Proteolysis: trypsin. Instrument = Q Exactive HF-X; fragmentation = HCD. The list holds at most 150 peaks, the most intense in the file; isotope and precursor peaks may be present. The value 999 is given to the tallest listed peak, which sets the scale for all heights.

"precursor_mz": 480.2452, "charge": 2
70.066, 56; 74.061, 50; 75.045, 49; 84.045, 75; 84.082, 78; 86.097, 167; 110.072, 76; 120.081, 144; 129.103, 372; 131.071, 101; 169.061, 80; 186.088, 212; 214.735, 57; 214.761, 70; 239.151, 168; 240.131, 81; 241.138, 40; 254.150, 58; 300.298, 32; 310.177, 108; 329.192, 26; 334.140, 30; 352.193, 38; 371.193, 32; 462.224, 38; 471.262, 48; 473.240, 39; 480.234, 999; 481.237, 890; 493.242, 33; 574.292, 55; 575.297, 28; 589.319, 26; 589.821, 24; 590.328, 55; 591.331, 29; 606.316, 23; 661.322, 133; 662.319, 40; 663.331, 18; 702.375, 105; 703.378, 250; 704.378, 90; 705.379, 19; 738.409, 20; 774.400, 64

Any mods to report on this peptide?
The answer is no.

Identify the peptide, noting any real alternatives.
ANISTYYK
Conf.: 0.99

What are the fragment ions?
* 310.177 = y2
* 473.240 = y3
* 574.292 = y4
* 661.322 = y5
* 774.400 = y6
* 186.088 = b2
* 129.103 = y1-H2O
* 169.061 = b2-NH3
* 74.061 = Imm-T
* 84.082 = Imm-K-NH3
* 86.097 = Imm-L/I
* 575.297 = y4 M+1

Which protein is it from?
Rhoptry neck protein 4 (PF3D7_1116000, Q8IIK5), residues 1035 to 1042.